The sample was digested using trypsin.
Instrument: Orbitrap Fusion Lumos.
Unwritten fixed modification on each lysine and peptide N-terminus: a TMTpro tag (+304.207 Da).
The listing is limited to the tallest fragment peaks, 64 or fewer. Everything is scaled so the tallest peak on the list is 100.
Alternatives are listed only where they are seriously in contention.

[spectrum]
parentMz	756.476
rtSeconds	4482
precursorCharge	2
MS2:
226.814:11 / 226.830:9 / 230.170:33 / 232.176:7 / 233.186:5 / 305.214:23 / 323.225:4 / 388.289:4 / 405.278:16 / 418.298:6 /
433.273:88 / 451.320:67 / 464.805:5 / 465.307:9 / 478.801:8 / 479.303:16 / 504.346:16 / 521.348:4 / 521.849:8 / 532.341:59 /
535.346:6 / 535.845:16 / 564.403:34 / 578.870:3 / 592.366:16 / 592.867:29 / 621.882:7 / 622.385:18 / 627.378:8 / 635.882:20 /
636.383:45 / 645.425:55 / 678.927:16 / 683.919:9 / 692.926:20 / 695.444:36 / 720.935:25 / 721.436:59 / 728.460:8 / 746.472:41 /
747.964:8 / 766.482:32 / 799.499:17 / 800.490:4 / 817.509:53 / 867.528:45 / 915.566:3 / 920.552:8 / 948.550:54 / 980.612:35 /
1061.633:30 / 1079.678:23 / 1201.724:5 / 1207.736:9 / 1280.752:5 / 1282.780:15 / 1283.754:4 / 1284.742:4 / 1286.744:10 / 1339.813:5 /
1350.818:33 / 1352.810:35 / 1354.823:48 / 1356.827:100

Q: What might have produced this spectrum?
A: {"QVLTAMIK": "near certain"}

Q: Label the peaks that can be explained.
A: b1 = 433.273 | y1 = 451.320 | b2 = 532.341 | b3 = 645.425 | b6 = 948.550 | b5 = 817.509 | y5 = 867.528 | b4 = 746.472 | y3 = 695.444 | y6 = 980.612 | y2 = 564.403 | y4 = 766.482 | b7 = 1061.633 | cleaved tag = 305.214 | y7 = 1079.678 | b5-H2O = 799.499 | a2 = 504.346 | a1 = 405.278 | a6 = 920.552 | parent-NH3++ = 747.964 | b4-H2O = 728.460 | b5-NH3 = 800.490

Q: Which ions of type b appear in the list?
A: b1, b2, b3, b4, b5, b6 and b7.

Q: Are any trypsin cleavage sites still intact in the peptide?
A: No missed cleavages.

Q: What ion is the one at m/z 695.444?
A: m/z 695.444 corresponds to y3, i.e. the last 3 residues (MIK), charge 1+.

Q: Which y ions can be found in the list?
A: y1, y2, y3, y4, y5, y6 and y7.